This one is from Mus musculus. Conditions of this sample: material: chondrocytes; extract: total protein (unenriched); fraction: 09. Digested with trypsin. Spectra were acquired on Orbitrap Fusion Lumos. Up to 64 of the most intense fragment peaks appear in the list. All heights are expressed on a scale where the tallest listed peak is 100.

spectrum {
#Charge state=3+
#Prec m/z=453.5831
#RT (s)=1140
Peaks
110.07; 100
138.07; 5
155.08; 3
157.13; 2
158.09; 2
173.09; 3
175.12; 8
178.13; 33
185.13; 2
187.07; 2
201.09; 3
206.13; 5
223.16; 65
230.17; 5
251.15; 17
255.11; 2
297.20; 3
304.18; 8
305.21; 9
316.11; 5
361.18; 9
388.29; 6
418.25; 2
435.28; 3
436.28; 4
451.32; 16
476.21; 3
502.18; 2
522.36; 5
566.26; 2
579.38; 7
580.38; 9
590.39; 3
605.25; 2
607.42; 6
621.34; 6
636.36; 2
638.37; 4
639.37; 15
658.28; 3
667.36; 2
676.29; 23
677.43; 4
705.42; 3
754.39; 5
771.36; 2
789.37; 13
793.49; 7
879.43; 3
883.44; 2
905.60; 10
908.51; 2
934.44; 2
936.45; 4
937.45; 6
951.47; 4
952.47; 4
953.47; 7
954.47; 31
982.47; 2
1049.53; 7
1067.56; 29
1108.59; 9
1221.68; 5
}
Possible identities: {"HIAEDADRK[+304.2071]": "99%"}
PTMs: a TMTpro tag on K9; Chemical formula: C51[13C]7H96N16[15N]2O19; Backbone bonds with an ion: 6 of 8; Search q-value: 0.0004; From protein: Tropomyosin alpha-1 chain (Tpm1, P58771); Location: 153-161
Explained peaks:
110.07,H immonium
157.13,int(IA-CO)
173.09,int(AE-CO)
185.13,int(IA)
187.07,int(DA)
201.09,int(AE)
223.16,a2
251.15,b2
304.18,b3-H2O
305.21,whole tag
316.11,int(AED)
451.32,y1
566.26,b5
590.39,y2-NH3
607.42,y2
705.42,y3-NH3
793.49,y4
908.51,y5
1108.59,y7
1221.68,y8